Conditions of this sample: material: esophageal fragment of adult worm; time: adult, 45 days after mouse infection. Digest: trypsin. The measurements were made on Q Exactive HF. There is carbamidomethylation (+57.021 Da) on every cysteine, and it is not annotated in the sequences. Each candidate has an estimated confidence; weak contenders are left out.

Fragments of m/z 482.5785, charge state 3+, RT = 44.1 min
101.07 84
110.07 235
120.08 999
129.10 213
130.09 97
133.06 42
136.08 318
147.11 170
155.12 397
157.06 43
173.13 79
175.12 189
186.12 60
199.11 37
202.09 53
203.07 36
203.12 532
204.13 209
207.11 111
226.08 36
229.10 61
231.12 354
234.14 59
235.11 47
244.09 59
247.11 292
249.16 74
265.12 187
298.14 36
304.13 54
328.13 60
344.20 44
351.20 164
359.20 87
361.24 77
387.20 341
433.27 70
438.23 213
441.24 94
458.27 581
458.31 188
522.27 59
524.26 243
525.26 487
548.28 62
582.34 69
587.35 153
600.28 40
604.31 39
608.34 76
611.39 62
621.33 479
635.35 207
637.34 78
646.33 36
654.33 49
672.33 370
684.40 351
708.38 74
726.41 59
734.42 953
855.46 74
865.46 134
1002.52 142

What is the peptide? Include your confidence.
ISDQFEDHITLK
Chance of being right: 0.99
Runners-up: n/a

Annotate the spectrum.
147.11 (y1), 361.24 (y3), 611.39 (y5), 726.41 (y6), 855.46 (y7), 1002.52 (y8), 129.10 (y1-H2O), 130.09 (y1-NH3), 298.14 (b3-H2O), 173.13 (a2), 101.07 (imm Q), 110.07 (imm H), 120.08 (imm F)
Further peaks fit a co-eluting peptide: VMLYPSRV, charge 2, m/z 482.77; its peaks: 231.12 (b2), 344.20 (b3), 458.27 (y4), 621.33 (y5), 734.42 (y6), 865.46 (y7)